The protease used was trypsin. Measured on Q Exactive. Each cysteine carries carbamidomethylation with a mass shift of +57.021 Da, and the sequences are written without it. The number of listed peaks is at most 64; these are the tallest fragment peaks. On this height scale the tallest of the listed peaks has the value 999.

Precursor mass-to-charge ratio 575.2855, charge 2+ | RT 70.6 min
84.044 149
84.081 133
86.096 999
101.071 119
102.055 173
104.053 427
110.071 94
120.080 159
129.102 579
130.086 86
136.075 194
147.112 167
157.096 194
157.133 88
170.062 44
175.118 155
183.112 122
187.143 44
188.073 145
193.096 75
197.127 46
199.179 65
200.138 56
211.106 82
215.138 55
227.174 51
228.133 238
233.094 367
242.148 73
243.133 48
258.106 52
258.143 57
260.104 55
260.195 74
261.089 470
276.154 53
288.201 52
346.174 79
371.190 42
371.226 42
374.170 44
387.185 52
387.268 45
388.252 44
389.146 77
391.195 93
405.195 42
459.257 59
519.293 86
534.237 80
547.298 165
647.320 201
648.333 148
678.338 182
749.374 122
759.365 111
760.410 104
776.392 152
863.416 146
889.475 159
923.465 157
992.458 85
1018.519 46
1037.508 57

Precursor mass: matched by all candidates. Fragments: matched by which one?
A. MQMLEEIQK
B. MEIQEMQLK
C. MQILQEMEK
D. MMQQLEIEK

Answer: B

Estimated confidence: 0.99
Assigned peaks:
mz,ion
84.044,imm E-H2O
84.081,imm K-NH3
86.096,imm L/I
101.071,imm Q
102.055,imm E
104.053,imm M
129.102,y1-H2O
130.086,y1-NH3
147.112,y1
215.138,int(EI-CO)
233.094,a2
242.148,int(IQ)
243.133,int(EI)
258.106,int(QE)
260.104,int(MQ)
260.195,y2
261.089,b2
346.174,a3
371.190,int(EIQ)
371.226,y3-NH3
374.170,b3
388.252,y3
389.146,int(QEM)
519.293,y4
648.333,y5
759.365,y6-NH3
776.392,y6
889.475,y7
1018.519,y8